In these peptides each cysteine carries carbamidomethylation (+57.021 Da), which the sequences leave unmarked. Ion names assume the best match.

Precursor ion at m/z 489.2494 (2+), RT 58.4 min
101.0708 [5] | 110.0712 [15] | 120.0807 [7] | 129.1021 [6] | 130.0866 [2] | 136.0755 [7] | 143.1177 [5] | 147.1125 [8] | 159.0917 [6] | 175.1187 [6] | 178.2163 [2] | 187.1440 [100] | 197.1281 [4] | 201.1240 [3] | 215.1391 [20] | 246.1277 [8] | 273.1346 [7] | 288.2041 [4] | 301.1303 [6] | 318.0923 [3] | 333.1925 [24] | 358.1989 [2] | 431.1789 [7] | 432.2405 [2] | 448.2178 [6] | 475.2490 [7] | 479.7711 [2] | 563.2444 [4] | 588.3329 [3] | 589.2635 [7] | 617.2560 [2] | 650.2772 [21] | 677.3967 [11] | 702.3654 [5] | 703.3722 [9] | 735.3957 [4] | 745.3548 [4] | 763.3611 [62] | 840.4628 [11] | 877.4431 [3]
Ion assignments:
129.1021,y1-H2O
130.0866,y1-NH3
147.1125,y1
159.0917,immonium W
187.1440,a2
197.1281,b2-H2O
201.1240,internal LS
215.1391,b2
318.0923,internal SDD
333.1925,y2
431.1789,internal LSDD
448.2178,y3
563.2444,y4
650.2772,y5
745.3548,y6-H2O
763.3611,y6
Leading candidate: TILSDDWK
Certainty: secure
Calculated monoisotopic mass: 976.4866 Da; Intensity explained: 67%; Source protein: Contactin-1 (CNTN1, Q12860); Location: 643-650; Order taken from the database: T1-I2

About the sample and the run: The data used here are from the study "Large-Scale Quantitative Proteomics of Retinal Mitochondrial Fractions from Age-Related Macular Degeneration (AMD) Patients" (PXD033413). Origin (species): Homo sapiens. Sample conditions: material: retinal pigment epithelium, organelle-enriched fraction; clinical group: early AMD (Minnesota Grading System stage 2). The digest was prepared with trypsin. The instrument in this experiment was Orbitrap Fusion Lumos.